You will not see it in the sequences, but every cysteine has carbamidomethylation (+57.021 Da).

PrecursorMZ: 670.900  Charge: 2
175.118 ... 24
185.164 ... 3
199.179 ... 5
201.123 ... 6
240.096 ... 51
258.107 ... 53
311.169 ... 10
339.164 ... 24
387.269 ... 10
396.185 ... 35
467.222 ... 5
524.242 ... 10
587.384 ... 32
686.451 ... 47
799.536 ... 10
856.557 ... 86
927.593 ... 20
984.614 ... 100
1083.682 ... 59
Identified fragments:
175.12 → y_1
387.27 → y_3
587.38 → y_5
686.45 → y_6
799.54 → y_7
856.56 → y_8
927.59 → y_9
984.61 → y_10
1083.68 → y_11
258.11 → b_2
240.10 → b_2-H2O
339.16 → b_3-H2O
396.19 → b_4-H2O
467.22 → b_5-H2O
524.24 → b_6-H2O
201.12 → internal-VT
ID: EQVGAGLVTVLVR
Confidence: 99%
Chemical formula: C59H105N17O18; Calculated mass: 1339.7823 Da; Residues the ladder does not order: E1-Q2, T9-V10, L11-V12

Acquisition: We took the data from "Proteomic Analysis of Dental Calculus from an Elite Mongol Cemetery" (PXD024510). Sample conditions: organism: Homo sapiens; material: dental calculus (archaeological); extract: SP3 protein extraction, trypsin digest. The peptides come from proteins digested with trypsin. MS instrument: Q Exactive.